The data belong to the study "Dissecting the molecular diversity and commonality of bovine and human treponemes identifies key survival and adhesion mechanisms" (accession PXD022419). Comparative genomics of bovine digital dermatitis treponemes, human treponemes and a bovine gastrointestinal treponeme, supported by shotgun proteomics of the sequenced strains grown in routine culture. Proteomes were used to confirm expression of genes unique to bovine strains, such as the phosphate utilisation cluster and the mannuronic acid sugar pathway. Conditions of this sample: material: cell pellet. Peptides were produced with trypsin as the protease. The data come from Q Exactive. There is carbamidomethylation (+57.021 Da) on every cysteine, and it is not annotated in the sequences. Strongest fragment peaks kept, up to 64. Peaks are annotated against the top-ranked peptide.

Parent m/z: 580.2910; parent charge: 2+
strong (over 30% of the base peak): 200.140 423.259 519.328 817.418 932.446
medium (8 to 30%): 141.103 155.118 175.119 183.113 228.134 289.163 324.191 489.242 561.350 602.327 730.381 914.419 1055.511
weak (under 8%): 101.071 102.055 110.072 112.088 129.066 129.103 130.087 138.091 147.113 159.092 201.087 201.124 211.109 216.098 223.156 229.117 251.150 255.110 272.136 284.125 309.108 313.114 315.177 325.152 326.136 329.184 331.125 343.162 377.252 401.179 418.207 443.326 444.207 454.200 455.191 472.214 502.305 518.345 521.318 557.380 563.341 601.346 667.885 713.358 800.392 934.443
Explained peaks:
101.071,immonium Q
102.055,immonium E
112.088,immonium R-NH3
175.119,y(1)
200.140,a(2)
201.087,internal-AE
201.124,internal-ID-CO
211.109,b(2)-NH3
216.098,internal-SQ
228.134,b(2)
229.117,internal-ID
272.136,y(2)-NH3
289.163,y(2)
313.114,internal-DSQ-H2O
325.152,b(3)-H2O
326.136,b(3)-NH3
329.184,internal-SQI
331.125,internal-DSQ
343.162,b(3)
401.179,y(3)-NH3
418.207,y(3)
444.207,internal-IDSQ
472.214,y(4)-NH3
489.242,y(4)
602.327,y(5)
713.358,y(6)-NH3
730.381,y(6)
800.392,y(7)-NH3
817.418,y(7)
932.446,y(8)
Best match: NIDSQIAENR
Estimated confidence: firm
Also possible: none
Modified residues: none
Molecular formula: C46H78N16O19
Monoisotopic mass: 1158.5629 Da
Bond coverage: 8 of 9
Protein match: Chromosome partition protein Smc (smc, A0A0B7GWL8)
Neutral mass: 1158.567 Da